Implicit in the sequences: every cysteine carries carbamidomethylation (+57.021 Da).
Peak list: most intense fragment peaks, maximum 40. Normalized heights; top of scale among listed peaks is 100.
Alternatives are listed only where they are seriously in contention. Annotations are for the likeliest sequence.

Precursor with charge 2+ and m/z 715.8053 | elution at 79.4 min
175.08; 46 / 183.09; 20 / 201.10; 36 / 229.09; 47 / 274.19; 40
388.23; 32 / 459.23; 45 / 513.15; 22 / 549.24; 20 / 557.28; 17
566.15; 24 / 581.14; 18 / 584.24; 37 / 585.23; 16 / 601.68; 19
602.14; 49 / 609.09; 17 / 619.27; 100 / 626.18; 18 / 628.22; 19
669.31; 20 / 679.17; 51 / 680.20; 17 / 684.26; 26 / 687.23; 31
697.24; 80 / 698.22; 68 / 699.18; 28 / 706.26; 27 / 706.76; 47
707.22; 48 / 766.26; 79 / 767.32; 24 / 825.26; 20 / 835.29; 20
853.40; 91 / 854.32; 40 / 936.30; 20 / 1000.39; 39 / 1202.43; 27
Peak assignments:
175.08	y1
274.19	y2
388.23	y3
459.23	y4
619.27	y5
766.26	y6
853.40	y7
1000.39	y8
1202.43	y10
601.68	y10++
229.09	b2
835.29	y7-H2O
549.24	y9-H2O++
201.10	a2
707.22	precursor-H2O++
767.32	y6 isotope
854.32	y7 isotope
Call: LDSDM(+15.99)SFCANVR (99%)
Monoisotopic mass: 1429.5966 Da
Mass error: -0.4 ppm
Intensity explained: 52%
Bonds covered: 9 of 11
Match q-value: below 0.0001
Precursor neutral mass: 1429.596 Da

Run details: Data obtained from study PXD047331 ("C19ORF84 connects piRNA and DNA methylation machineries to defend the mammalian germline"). Species: Mus musculus. Cleavage enzyme: trypsin. Fragmentation by HCD; spectra measured on Orbitrap Fusion Lumos. Expect fragment mass errors of up to 0.5 m/z.